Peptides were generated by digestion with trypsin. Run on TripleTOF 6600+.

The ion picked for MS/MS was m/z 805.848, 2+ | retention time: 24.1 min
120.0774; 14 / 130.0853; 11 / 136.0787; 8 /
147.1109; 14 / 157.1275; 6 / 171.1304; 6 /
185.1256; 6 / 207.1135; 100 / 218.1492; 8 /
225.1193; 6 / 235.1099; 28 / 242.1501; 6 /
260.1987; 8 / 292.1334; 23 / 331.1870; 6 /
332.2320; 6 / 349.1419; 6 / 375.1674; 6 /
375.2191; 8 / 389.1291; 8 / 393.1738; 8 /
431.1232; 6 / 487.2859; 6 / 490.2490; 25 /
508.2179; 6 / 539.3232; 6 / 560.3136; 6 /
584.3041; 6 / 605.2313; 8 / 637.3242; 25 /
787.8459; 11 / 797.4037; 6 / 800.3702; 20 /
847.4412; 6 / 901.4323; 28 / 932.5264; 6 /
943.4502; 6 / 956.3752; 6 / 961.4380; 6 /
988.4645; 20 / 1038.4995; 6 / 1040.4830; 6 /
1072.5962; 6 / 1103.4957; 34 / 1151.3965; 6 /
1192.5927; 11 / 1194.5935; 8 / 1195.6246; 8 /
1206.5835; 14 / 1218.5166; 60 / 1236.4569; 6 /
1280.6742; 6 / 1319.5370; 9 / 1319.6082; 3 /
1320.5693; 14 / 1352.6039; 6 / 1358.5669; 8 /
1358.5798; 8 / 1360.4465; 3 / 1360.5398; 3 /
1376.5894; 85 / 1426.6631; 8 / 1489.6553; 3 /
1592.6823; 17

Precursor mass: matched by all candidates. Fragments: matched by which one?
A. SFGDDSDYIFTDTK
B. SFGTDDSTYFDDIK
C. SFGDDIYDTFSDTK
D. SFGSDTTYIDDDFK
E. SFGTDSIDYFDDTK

Candidate B, SFGTDDSTYFDDIK.

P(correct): 0.99
Matched peaks:
m/z 207.1135: a2
m/z 1376.5894: y12
m/z 1218.5166: y10
m/z 1103.4957: y9
m/z 235.1099: b2
m/z 901.4323: y7
m/z 637.3242: y5
m/z 490.2490: y4
m/z 292.1334: b3
m/z 800.3702: y6
m/z 988.4645: y8
m/z 147.1109: y1
m/z 130.0853: y1-NH3
m/z 1358.5798: y12-H2O
m/z 260.1987: y2
m/z 375.2191: y3
m/z 389.1291: internal GTDD
m/z 393.1738: b4
m/z 605.2313: b6-H2O
m/z 375.1674: b4-H2O
m/z 956.3752: b9-H2O
m/z 1236.4569: b11